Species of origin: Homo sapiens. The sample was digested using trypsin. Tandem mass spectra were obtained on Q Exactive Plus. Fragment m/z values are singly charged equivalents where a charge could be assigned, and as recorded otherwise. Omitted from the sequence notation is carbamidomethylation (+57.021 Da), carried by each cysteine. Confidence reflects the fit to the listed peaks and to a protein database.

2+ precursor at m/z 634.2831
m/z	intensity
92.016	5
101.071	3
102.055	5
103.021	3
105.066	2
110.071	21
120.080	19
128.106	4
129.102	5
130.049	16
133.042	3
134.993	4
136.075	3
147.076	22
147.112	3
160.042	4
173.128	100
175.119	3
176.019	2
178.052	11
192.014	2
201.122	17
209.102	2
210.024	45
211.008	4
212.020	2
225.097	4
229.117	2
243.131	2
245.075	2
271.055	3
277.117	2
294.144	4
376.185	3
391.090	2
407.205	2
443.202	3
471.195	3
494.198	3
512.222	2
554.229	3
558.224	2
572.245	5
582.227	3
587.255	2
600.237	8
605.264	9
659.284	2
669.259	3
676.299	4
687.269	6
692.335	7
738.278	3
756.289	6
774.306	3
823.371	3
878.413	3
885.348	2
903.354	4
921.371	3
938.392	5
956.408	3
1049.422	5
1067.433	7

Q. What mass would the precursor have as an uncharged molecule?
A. That works out to 1266.552 Da: (m/z − 1.00728) × 2.

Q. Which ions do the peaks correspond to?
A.
| m/z | ion |
|---|---|
| 101.07 | imm Q |
| 102.06 | imm E |
| 110.07 | imm H |
| 120.08 | imm F |
| 130.05 | y1-17 |
| 147.08 | y1 |
| 173.13 | a2 |
| 201.12 | b2 |
| 209.10 | internal-AH |
| 225.10 | internal-HS |
| 243.13 | internal-IE |
| 245.08 | internal-ED |
| 277.12 | y2-17 |
| 294.14 | y2 |
| 443.20 | internal-FAHS |
| 471.20 | internal-DFAH |
| 587.26 | y5-18 |
| 605.26 | y5 |
| 659.28 | y6-17 |
| 676.30 | y6 |
| 823.37 | y7 |
| 921.37 | y8-17 |
| 938.39 | y8 |
| 956.41 | b9-18 |
| 1049.42 | y9-18 |
| 1067.43 | y9 |

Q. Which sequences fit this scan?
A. {"SIEDFAHSSFQ": "99%"}

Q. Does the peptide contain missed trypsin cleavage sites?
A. Zero missed sites.

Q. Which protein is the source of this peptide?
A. Isocitrate dehydrogenase [NADP] cytoplasmic (IDH1, O75874), residues 188 to 198.